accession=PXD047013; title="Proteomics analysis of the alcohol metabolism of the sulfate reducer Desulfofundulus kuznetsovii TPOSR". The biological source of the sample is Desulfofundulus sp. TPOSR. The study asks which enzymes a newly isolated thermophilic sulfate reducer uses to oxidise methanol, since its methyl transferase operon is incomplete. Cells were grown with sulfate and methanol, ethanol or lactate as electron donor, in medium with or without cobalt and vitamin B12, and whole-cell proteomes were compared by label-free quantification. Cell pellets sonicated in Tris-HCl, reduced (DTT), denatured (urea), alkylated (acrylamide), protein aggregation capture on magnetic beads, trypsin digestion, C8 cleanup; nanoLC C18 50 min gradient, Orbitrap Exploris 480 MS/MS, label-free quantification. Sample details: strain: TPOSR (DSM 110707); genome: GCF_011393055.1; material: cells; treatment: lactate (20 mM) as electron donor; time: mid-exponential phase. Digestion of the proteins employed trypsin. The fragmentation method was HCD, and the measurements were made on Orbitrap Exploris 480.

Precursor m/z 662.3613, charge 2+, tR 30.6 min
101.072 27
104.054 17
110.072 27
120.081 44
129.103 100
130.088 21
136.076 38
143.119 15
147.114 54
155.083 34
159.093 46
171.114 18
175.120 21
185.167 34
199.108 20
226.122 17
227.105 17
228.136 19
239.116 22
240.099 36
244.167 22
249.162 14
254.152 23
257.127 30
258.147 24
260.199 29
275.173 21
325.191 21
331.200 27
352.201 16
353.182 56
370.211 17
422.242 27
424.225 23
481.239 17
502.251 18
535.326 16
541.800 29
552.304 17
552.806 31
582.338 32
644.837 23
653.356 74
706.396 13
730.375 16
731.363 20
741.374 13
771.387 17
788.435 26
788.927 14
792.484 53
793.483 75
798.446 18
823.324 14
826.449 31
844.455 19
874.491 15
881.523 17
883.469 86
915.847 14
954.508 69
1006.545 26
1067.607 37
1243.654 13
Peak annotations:
- y1, 147.11
- y2, 275.17
- y3, 422.24
- y4, 535.33
- y7, 826.45
- y8, 883.47
- y9, 954.51
- y10, 1067.61
- b2, 257.13
- b3, 370.21
- y1-18, 129.10
- y1-17, 130.09
- y2-17, 258.15
- b2-18, 239.12
- b2-17, 240.10
- b3-18, 352.20
- b3-17, 353.18
- b4-17, 424.23
- b5-17, 481.24
- b8-18, 771.39
- a1, 101.07
- p-18^2, 653.36
- Imm-F, 120.08
- Imm-Y, 136.08
Matches:
  QQLAGYGALFQK	99%
Theoretical neutral mass: 1322.6983 Da
Share of listed intensity explained: 49%
Bond coverage: 8 of 11
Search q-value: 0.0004
From protein: protein-glutamate O-methyltransferase (SAMN02745219_01561, A0A1M6FV83)
Position in protein: 37-48